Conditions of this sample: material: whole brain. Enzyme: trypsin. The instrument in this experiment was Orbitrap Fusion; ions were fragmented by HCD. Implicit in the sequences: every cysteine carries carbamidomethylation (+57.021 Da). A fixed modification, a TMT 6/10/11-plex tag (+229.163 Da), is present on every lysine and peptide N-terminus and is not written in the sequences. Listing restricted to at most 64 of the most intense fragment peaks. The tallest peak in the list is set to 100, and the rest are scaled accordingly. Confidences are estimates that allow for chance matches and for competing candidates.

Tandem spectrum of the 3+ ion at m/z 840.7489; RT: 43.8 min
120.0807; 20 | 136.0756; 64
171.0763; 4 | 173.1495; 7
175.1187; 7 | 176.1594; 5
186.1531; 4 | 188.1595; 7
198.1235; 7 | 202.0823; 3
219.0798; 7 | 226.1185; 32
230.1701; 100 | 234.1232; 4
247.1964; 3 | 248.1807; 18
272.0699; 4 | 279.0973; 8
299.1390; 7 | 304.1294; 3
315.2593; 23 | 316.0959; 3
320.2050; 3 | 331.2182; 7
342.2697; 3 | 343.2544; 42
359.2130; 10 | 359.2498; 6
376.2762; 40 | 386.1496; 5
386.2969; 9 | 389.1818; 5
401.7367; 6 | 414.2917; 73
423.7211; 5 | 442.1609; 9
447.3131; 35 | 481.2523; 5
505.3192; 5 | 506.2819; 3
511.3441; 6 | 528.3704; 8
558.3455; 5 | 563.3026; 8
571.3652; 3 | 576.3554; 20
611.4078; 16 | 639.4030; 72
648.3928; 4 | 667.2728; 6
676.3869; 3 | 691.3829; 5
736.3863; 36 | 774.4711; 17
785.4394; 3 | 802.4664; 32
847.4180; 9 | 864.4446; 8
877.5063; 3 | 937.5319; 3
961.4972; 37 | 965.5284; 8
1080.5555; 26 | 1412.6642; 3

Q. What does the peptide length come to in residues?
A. 17 amino acid residues.

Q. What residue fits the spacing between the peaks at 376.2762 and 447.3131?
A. Difference 71.0369, in line with alanine (A) (residue mass 71.0371).

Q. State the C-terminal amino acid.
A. Lysine (K)

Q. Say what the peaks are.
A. 230.1701: tag ion; 414.2917: b2+; 639.4030: b4+; 136.0756: immonium Y; 343.2544: b1+; 376.2762: y1+; 961.4972: y6+; 736.3863: y4+; 447.3131: y2+; 226.1185: int PQ; 802.4664: b5+; 1080.5555: b7+; 315.2593: a1+; 120.0807: immonium F; 576.3554: y3+; 774.4711: a5+; 611.4078: a4+; 847.4180: y5-NH3+; 386.2969: a2+; 442.1609: int YYD; 864.4446: y5+; 279.0973: int YD; 965.5284: b6+; 219.0798: int MS; 198.1235: int PQ-CO; 511.3441: b3+; 359.2498: y1-NH3+; 667.2728: int PQYYD; 558.3455: y3-H2O+; 389.1818: int PQY; 386.1496: int PQC; 423.7211: y5-H2O++; 481.2523: y6++; 785.4394: b5-NH3+; 937.5319: a6+; 1412.6642: b10+; 202.0823: int SN

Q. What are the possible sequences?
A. IAPQYYDMSNFPQCEAK
Conf.: 0.99

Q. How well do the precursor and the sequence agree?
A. Since the calculated m/z is 840.7483, the error works out to +0.7 ppm.